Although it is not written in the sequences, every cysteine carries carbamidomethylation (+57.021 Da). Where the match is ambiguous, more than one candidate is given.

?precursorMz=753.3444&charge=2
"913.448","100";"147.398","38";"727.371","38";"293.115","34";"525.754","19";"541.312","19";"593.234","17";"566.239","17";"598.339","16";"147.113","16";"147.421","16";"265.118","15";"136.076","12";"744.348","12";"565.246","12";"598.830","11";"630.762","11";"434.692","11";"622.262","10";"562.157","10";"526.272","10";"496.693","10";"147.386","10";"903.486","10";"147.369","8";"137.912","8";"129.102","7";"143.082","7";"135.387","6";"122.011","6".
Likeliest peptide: YEYHWADGHTVK [99%]
Molecular formula: C70H92N18O20 | Mass error: +0.5 ppm | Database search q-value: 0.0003 | Order not shown by the fragments: Y1-E2, A6-D7, G8-T10
Ion assignments:
y1: 147.11
y5: 541.31
y7: 727.37
y8: 913.45
y9^2: 525.75
b2: 293.12
b4: 593.23
b10^2: 630.76
y1-H2O: 129.10
a2: 265.12
precursor-H2O^2: 744.35
Y immonium: 136.08

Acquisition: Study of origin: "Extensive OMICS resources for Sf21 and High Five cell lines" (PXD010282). Species listed for the study: Spodoptera frugiperda and Trichoplusia ni. Sample details: strain: High Five; material: cells; extract: tryptic peptides, high pH reversed-phase prefractionated; method: MaxQuant Andromeda peak list, HCD FTMS. The peptides result from digestion with trypsin. The software merged each recognised isotope cluster into one peak at charge 1.